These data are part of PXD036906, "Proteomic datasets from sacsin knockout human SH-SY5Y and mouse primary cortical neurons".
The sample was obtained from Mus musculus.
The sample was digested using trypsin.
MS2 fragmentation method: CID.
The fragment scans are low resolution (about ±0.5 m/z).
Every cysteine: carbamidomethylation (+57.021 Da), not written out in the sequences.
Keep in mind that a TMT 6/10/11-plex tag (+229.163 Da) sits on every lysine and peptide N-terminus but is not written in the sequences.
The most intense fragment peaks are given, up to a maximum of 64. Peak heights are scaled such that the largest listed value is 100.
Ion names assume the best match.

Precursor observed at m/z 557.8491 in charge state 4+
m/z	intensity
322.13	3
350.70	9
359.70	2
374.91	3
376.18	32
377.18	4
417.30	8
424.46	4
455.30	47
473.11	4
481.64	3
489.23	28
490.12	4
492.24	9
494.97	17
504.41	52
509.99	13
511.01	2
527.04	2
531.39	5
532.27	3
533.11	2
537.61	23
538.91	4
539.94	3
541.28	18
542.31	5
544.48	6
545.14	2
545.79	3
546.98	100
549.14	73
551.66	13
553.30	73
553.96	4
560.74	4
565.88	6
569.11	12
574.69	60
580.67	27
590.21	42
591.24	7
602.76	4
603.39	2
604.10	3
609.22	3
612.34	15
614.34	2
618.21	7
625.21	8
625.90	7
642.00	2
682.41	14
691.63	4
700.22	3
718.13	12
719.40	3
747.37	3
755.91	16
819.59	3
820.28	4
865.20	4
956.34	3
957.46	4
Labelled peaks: 350.70 is b2(2+); 376.18 is y1; 377.18 is y1+i; 455.30 is b8(3+); 489.23 is y2; 492.24 is b5(2+); 504.41 is b9(3+); 546.98 is b10(3+); 551.66 is b6-H2O(2+); 553.30 is precursor-H2O(4+); 580.67 is b11(3+); 590.21 is y3; 591.24 is y3+i; 682.41 is b8(2+) or b2-H2O; 718.13 is y4; 755.91 is b9(2+) or y11-H2O(2+)
Possible identities:
* KIGILHENFQTLK: 99%
Mods: only the fixed ones; Elemental formula: C95[13C]12H177N22[15N]3O25; Calculated monoisotopic mass: 2227.3661 Da; Share of listed intensity explained: 56%; Cleavages seen: 7 of 12; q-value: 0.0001; Source protein: Cytoplasmic dynein 1 light intermediate chain 1 (Dync1li1, Q8R1Q8); Taxon: Mus musculus